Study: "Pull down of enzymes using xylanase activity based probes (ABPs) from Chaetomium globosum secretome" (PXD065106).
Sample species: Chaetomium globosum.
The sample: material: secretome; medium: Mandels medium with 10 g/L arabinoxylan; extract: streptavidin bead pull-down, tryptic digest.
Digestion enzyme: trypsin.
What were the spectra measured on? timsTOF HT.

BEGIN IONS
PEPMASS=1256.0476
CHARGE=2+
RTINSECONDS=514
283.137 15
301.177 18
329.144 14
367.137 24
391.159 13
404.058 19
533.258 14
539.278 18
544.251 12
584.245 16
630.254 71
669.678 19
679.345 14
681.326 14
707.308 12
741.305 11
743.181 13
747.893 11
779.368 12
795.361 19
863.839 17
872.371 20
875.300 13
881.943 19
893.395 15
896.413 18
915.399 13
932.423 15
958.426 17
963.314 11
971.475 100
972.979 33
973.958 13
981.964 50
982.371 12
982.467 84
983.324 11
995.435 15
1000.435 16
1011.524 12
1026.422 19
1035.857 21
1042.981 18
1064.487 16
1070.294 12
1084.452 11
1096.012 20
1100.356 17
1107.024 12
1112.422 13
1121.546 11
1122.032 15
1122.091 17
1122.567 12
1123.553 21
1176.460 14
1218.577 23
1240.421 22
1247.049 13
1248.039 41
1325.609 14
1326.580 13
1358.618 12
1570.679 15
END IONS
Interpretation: EAQDWLEENAATASAEDFEEQK
Confidence in the match: fairly confident
Modified residues: none; Calculated monoisotopic mass: 2510.0721 Da; Backbone bonds with an ion: 7 of 21; Protein match: Endoplasmic reticulum chaperone BIP (CHGG_09206, Q2GS48); Species: Chaetomium globosum
Explained peaks: 329.144 (b3), 533.258 (y4), 630.254 (b5), 795.361 (y6), 872.371 (b7), 932.423 (y17-H2O^2), 995.435 (y8), 1247.049 (prec-H2O^2), 1325.609 (y12), 1570.679 (b15-NH3)